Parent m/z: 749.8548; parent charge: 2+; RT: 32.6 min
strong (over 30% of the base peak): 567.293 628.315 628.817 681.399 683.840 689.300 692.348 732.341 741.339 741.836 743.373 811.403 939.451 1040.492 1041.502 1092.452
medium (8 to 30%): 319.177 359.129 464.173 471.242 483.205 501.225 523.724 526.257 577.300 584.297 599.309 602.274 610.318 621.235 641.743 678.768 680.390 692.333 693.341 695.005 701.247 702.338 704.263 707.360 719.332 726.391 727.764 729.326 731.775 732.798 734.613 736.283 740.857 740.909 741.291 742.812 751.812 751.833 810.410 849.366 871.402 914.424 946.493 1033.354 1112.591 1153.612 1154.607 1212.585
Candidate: DQSKTEGSVC[Carbamidomethyl]LFK - very strong, 99%
Modifications: carbamidomethylation on C10
Calculated mass: 1497.7133 Da
Mass error: -12.2 ppm
Intensity explained: 34%
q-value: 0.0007
Explained peaks:
683.840	y(12)-NH3++
628.315	y(11)++
741.836	precursor-NH3++ M+1
1092.452	b(10)
939.451	y(8)
692.348	y(12)++
1041.502	y(9) M+1
1040.492	y(9)
567.293	y(4)
741.339	precursor-NH3++
689.300	b(6)
914.424	b(9)-H2O
740.857	precursor-H2O++
810.410	y(7)

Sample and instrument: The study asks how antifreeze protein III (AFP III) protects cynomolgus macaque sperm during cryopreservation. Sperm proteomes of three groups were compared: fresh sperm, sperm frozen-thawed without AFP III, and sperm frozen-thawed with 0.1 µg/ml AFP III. Sample conditions: organism: Macaca fascicularis; material: sperm. Digestion was done with trypsin. The instrument used was timsTOF Pro.